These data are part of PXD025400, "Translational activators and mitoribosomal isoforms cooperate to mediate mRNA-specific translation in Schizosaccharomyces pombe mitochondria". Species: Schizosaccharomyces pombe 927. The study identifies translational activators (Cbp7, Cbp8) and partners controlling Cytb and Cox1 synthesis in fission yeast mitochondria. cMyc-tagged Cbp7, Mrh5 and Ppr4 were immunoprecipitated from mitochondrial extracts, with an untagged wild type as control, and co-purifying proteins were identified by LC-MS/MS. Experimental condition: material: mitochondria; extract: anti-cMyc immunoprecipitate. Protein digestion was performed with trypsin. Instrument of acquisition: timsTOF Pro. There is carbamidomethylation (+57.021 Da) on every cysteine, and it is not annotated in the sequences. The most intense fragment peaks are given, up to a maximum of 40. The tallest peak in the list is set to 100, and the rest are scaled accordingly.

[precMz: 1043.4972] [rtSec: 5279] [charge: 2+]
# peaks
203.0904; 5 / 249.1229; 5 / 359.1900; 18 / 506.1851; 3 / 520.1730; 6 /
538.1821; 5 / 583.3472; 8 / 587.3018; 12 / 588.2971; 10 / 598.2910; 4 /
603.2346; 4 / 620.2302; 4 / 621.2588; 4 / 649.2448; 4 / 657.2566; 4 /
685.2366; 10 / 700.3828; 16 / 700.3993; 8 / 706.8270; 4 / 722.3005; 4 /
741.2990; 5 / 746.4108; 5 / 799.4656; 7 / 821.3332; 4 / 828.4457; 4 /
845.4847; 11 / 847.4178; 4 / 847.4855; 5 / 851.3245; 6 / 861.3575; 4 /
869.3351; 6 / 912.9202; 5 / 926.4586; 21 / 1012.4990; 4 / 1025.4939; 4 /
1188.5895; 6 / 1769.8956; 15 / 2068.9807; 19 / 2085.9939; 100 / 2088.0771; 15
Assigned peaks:
m/z 359.1900: y3 +DPK
m/z 587.3018: y5 +DI
m/z 700.3828: y6 +L
m/z 799.4656: y7 +V
m/z 538.1821: b5
m/z 685.2366: b6 +F
m/z 520.1730: b5-H2O
m/z 722.3005: b7-CH4SO
m/z 869.3351: b8-H2O
Candidates, best first:
1. M[+15.9949]TSSDFTTADTLVLDIDPK | fairly high
Calculated mass: 2084.9824 Da
Explained intensity: 21%
Bond coverage: 6 of 18
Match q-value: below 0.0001
Protein match: Meiotically up-regulated gene 99 protein, mitochondrial (mug99, Q9P6M7)
Protein's organism: Schizosaccharomyces pombe
Precursor neutral mass: 2084.980 Da